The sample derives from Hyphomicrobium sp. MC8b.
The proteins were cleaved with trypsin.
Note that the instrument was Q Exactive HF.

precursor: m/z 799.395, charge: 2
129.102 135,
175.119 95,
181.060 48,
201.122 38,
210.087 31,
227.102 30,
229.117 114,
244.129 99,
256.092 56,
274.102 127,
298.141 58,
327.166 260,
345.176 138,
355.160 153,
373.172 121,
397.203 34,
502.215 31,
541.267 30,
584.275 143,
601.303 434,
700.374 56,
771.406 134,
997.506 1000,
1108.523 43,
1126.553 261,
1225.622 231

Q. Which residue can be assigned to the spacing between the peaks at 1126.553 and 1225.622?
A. For a gap of 99.069, the match is valine (V), with residue mass 99.068.

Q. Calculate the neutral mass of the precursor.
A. It comes to 1596.775 Da, via (m/z − 1.00728) × 2.

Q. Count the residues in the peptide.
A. The peptide is 15 residues long.

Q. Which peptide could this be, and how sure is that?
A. ESGVVEPEAVPNSQR
Estimated probability: 99%

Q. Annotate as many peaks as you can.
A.
175.119 → y1
201.122 → internal VE-CO
227.102 → internal EP
229.117 → internal VE
244.129 → internal SGV
256.092 → b3-H2O
274.102 → b3
298.141 → internal PEA
345.176 → a4
355.160 → b4-H2O
373.172 → b4
584.275 → y5-NH3
601.303 → y5
700.374 → y6
771.406 → y7
997.506 → y9
1108.523 → y10-H2O
1126.553 → y10
1225.622 → y11